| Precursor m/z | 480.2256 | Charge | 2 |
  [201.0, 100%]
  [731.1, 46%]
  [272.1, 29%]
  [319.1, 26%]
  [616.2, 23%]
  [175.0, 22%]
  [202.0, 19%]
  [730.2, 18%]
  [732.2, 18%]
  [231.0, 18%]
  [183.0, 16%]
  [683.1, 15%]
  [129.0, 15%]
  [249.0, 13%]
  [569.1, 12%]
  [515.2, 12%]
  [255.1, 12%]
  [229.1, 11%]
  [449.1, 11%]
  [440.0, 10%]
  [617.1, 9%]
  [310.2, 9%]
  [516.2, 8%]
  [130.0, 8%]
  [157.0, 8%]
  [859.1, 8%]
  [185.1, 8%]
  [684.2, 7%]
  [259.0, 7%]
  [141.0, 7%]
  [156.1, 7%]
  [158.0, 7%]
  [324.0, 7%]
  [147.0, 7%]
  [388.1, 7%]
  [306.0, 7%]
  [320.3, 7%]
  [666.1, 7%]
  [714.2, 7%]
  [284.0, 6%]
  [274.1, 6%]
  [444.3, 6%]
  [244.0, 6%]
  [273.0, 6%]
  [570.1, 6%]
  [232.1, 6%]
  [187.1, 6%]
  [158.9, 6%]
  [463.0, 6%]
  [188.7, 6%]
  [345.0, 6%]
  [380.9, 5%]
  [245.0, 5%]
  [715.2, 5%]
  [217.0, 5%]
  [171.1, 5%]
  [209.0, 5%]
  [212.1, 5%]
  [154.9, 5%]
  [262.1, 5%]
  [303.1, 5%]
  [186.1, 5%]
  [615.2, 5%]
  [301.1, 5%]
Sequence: EAEGEPTAR, probability 0.95
Modified residues: none | Share of listed intensity explained: 23% | Bonds covered: 4 of 8 | Protein: Ribosomal protein S6 kinase-like 1 (RPS6KL1, Q9Y6S9) | Protein positions: 301-309 | Residues the ladder does not order: E1-A2, E3-E5, P6-T7
Matched peaks: y1 175.0; y4 444.3; b2 201.0; b7 714.2; y1-H2O 157.0; y2-NH3 229.1; b2-H2O 183.0

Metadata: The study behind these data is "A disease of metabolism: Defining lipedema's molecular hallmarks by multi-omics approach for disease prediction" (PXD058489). The biological source of the sample is Homo sapiens. Sample details: run type: fraction series; material: subcutaneous adipose tissue; fraction: gel slice 1. Proteins were digested with trypsin. The instrument used was Orbitrap Fusion Lumos. Fragment tolerance: 0.5 m/z.